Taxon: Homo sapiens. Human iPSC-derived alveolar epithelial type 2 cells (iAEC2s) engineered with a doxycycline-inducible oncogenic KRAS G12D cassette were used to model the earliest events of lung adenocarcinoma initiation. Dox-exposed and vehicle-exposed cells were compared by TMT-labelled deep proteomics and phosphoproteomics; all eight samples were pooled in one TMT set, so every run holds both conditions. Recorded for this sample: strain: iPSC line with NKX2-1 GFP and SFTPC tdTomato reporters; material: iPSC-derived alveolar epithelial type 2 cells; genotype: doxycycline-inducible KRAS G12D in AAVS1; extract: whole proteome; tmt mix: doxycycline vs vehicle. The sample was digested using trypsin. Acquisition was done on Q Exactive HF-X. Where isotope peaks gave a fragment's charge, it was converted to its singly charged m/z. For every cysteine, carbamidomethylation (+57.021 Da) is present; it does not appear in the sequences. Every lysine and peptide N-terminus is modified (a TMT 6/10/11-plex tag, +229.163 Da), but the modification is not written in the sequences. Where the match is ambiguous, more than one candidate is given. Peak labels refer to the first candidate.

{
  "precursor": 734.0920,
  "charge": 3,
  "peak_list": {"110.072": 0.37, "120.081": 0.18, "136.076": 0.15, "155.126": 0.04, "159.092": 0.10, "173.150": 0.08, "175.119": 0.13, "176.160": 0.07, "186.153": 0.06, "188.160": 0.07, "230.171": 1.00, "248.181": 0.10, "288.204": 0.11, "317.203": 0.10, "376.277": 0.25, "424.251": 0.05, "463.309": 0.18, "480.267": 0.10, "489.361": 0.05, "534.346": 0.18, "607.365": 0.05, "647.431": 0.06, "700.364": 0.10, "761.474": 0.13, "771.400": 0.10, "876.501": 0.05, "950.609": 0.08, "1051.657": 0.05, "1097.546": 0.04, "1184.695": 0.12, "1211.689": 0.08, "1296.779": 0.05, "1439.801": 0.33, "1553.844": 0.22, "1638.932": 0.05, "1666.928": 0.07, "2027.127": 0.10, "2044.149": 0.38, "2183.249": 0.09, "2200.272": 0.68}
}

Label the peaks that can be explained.
y1 +K = 376.277; y2 +S = 463.309; y3 +A = 534.346; y4 +L = 647.431; y5 +N = 761.474; y6 +D = 876.501; b1 +S = 317.203; b2 +Y = 480.267; b4 +IK = 950.609; b5 +T = 1051.657; b6 +C = 1211.689; b8 +LD = 1439.801; b9 +N = 1553.844; b10 +L = 1666.928; a10 = 1638.932; p = 2200.272; imm Y = 136.076; tag ion = 230.171

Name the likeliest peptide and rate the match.
SYIKTCLDNLASK
Chance of being right: 0.99

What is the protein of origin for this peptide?
Ras GTPase-activating-like protein IQGAP1 (IQGAP1, P46940), residues 1529 to 1541.